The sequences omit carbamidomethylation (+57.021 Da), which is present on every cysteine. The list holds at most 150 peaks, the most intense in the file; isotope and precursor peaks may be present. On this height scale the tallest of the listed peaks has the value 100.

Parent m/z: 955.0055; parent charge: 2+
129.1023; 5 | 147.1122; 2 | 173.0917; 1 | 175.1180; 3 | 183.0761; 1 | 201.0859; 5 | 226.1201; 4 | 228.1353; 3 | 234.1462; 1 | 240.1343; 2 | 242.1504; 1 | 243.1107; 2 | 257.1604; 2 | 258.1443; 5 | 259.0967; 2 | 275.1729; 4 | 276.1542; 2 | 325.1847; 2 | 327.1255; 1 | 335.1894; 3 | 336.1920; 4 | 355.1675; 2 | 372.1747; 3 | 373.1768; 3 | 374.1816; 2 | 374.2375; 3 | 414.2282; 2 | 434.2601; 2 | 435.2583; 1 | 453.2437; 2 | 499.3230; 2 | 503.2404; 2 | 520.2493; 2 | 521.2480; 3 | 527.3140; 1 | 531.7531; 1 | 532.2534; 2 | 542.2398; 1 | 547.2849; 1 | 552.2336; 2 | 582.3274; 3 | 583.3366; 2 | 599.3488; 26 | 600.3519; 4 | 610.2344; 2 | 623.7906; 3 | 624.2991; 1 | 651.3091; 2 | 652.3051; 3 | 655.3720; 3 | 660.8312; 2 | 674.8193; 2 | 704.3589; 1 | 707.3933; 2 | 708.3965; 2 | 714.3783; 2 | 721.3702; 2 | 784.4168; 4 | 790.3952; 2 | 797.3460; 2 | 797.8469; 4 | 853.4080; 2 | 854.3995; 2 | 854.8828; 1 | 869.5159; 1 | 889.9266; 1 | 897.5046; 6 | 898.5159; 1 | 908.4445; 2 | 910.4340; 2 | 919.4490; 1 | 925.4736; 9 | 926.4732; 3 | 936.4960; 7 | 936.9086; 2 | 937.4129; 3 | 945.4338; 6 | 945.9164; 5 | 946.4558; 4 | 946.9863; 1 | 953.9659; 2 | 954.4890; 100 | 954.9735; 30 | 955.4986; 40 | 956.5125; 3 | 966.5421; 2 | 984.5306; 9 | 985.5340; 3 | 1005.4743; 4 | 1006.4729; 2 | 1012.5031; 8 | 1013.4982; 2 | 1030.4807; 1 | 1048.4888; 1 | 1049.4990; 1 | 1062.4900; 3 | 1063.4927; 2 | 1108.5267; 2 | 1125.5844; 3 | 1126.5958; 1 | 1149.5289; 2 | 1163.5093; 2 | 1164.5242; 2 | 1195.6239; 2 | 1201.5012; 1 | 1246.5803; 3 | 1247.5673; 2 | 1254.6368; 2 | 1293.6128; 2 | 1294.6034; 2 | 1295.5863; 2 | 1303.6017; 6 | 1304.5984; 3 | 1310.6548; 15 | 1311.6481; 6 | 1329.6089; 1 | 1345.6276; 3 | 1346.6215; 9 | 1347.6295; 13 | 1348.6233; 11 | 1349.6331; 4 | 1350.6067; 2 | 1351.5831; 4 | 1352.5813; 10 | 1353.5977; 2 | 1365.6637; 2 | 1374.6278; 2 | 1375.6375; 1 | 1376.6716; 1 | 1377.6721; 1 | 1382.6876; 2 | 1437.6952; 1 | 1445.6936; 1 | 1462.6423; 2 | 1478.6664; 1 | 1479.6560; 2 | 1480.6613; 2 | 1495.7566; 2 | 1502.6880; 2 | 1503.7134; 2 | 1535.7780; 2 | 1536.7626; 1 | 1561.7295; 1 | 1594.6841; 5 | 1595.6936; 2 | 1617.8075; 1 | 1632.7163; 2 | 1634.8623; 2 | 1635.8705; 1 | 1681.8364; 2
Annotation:
| m/z | ion |
|---|---|
| 599.3488 | y5 |
| 1310.6548 | b12 |
| 925.4736 | y8 |
| 984.5306 | b9 |
| 1012.5031 | y9 |
| 897.5046 | b8 |
| 1311.6481 | b12 13C |
| 258.1443 | y2-NH3 |
| 129.1023 | y1-H2O |
| 275.1729 | y2 |
| 784.4168 | b7 |
| 600.3519 | y5 13C |
| 926.4732 | y8 13C |
| 374.2375 | y3 |
| 985.5340 | b9 13C |
| 1125.5844 | y10 |
| 582.3274 | y5-NH3 |
| 655.3720 | b6 |
| 1254.6368 | y11 |
| 453.2437 | internal-PQVQ |
| 714.3783 | y6 |
| 1382.6876 | y12 |
| 147.1122 | y1 |
| 257.1604 | y2-H2O |
| 1013.4982 | y9 13C |
| 651.3091 | internal-PNDPQV |
| 499.3230 | a5 |
| 325.1847 | internal-PQV |
| 1535.7780 | b14 |
| 908.4445 | y8-NH3 |
| 1293.6128 | b12-NH3 |
| 1365.6637 | y12-NH3 |
| 414.2282 | b4 |
| 1195.6239 | b11 |
| 1495.7566 | y13 |
| 1681.8364 | y15 |
| 1634.8623 | b15 |
| 527.3140 | b5 |
| 1126.5958 | y10 13C |
| 1617.8075 | b15-NH3 |
| 1635.8705 | b15 13C |
| 898.5159 | b8 13C |
| 704.3589 | b13^2+ |
Top hit: KVGELQELSPNDPQVQK, 0.99
Precursor mass error: +0.6 ppm | Intensity explained: 27% | Bonds covered: 13 of 16 | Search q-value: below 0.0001 | Source protein: Cystatin E/M (CST6, Q5DPW9) | Taxon: Bos taurus | Residues whose order the peaks leave open: K1-V2, G3-E4, P10-N11

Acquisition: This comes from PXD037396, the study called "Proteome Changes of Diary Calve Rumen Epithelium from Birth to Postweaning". Sampled organism(s): Bos taurus. Experimental condition: strain: Holstein; material: rumen epithelium. The protein sample was treated with trypsin for digestion. Spectra were recorded on Q Exactive HF using HCD fragmentation.